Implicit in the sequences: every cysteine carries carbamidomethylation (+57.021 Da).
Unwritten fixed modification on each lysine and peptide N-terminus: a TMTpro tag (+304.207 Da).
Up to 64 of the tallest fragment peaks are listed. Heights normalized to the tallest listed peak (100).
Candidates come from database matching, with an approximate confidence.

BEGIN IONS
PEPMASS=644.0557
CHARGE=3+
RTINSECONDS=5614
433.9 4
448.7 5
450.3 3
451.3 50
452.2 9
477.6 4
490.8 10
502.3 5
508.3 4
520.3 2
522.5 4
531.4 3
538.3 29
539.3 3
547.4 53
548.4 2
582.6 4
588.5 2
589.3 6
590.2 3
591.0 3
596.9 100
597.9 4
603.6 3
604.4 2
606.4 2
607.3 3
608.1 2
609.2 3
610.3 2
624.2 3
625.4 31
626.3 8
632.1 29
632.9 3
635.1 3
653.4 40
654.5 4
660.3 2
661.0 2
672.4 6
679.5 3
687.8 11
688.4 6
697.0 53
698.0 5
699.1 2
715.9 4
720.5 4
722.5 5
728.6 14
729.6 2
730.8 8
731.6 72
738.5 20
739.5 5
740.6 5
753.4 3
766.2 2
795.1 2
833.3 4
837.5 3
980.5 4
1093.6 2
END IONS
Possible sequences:
- YGEVLNLVLSSK	high
Modifications: only the fixed ones | Mass error: +1.1 ppm | Bonds covered: 7 of 11 | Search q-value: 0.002 | Source protein: DnaJ homolog subfamily C member 17 (DNAJC17, Q9NVM6) | Neutral mass: 1929.145 Da | Stretches of unproven order: Y1-V4, L5-N6
Assignments: y1 at 451.3, y2 at 538.3, y3 at 625.4, y4 at 738.5, y5 at 837.5, b4 at 753.4, b6 at 980.5, b6++ at 490.8, b7 at 1093.6, b7++ at 547.4, b8++ at 596.9, b9++ at 653.4, b10++ at 697.0, y4-H2O at 720.5, b10-H2O++ at 687.8, b11-H2O++ or y11++ at 731.6, y1 M+1 at 452.2, y2 M+1 at 539.3, y4 M+1 at 739.5

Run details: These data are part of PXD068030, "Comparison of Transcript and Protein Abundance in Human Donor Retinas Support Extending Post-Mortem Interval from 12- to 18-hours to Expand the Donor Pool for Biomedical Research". The sample analysed here came from Homo sapiens. Sample details: material: retina (macular punch inferior to fovea); mixed in multiplex: post-mortem interval 12 h and 18 h, 7 donors; fraction: high pH fraction 35% acetonitrile. The protease used was trypsin. Instrument and fragmentation method: Orbitrap Eclipse, CID. Fragment masses are of low resolution, good to about 0.5 m/z.